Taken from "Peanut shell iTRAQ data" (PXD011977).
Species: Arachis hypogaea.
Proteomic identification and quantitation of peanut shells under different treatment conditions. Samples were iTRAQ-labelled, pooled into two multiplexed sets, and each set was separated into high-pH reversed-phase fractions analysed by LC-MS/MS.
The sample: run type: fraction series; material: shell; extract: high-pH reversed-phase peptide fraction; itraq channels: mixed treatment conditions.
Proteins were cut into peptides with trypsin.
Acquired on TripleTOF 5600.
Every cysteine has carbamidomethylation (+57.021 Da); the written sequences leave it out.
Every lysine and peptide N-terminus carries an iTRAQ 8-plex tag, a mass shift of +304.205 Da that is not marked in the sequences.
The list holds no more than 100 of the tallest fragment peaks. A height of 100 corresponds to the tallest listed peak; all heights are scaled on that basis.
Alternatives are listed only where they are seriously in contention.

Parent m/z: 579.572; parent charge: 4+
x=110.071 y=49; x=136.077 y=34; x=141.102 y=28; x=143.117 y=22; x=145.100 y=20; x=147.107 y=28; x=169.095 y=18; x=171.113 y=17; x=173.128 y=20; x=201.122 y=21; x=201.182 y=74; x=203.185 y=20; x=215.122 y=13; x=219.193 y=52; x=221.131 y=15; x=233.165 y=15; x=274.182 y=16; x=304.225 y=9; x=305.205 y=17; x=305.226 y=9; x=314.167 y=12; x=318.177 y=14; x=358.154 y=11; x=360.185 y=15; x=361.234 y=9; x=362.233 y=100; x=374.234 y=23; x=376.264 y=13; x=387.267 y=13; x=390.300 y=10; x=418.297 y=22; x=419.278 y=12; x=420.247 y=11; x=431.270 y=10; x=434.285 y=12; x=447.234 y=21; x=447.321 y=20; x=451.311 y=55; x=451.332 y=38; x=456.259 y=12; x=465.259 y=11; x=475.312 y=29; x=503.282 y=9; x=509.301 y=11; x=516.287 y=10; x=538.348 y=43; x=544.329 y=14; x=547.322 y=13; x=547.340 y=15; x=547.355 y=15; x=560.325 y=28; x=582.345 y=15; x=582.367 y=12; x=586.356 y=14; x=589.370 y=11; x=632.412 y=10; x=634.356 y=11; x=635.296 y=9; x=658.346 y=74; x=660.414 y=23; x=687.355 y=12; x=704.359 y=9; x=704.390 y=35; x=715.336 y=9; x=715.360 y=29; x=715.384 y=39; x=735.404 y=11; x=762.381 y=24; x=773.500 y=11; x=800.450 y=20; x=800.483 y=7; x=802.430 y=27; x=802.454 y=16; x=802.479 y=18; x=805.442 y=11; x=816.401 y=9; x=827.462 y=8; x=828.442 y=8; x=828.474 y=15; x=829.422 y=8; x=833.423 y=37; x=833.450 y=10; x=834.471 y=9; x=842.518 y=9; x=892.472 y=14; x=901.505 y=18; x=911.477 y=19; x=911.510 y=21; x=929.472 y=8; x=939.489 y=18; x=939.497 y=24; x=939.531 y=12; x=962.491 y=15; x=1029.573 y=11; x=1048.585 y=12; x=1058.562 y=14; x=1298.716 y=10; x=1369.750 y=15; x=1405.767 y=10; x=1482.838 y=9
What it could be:
- GINDELAVFLHGYMK (prob. 99%)
Modifications: only the fixed ones
Molecular formula: C92[13C]14H167N25[15N]2O28S
Calculated monoisotopic mass: 2314.2605 Da
Cleavages seen: 11 of 14
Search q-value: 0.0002
Precursor neutral mass: 2314.259 Da
Order not shown by the fragments: V8-L10, G12-Y13
Peaks accounted for:
| m/z | ion |
|---|---|
| 362.233 | b1 |
| 451.311 | y1 |
| 110.071 | immonium H |
| 833.423 | b5 |
| 704.390 | b4 |
| 136.077 | immonium Y |
| 475.312 | b2 |
| 939.497 | y5 |
| 447.321 | a2 |
| 802.454 | y4 |
| 1369.750 | y9 |
| 318.177 | internal AVF |
| 687.355 | b4-NH3 |
| 582.367 | y2 |
| 434.285 | y1-NH3 |
| 589.370 | b3 |
| 1298.716 | y8 |
| 816.401 | b5-NH3 |
| 1482.838 | y10 |
| 929.472 | b6-NH3 |